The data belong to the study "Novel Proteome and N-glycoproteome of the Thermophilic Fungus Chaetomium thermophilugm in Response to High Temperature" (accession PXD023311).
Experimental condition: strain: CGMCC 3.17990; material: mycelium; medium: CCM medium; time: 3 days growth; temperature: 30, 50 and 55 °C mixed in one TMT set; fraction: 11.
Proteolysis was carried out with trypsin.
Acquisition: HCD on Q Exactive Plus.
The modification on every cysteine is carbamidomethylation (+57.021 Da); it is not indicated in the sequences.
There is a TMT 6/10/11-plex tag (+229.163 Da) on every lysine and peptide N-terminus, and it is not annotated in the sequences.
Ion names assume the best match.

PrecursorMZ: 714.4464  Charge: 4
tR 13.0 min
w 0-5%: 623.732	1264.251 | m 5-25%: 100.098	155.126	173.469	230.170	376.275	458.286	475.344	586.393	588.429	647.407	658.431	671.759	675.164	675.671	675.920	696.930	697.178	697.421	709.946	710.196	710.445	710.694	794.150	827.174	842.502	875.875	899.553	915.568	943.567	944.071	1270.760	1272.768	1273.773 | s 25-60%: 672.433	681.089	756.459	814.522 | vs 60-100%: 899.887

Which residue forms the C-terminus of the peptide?
Lysine, K.

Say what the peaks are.
- y1, 376.275
- y2, 475.344
- y3, 588.429
- y5, 814.522
- y6^2, 586.393
- y9^2, 756.459
- y10^3, 623.732
- y11^3, 647.407
- b4, 915.568
- b4^2, 458.286
- b6^2, 672.433
- b9^2, 842.502
- b10^3, 681.089
- b13^3, 794.150
- b14^3, 827.174
- precursor-H2O^4, 709.946
- precursor-NH3^4, 710.196
- cleaved tag, 230.170
- precursor-NH3^4 isotope, 710.445
- precursor-NH3^4 2nd isotope, 710.694

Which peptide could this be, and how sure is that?
AKQEAKPNEKPELVK
Confidence: 0.99

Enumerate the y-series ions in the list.
y1, y2, y3, y5, y6, y9, y10 and y11.

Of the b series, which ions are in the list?
b4, b6, b9, b10, b13 and b14.

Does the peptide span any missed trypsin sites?
1 found, after K2.

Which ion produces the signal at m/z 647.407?
The ion observed at m/z 647.407 is y11^3. It represents the last 11 residues (AKPNEKPELVK), charge 3+.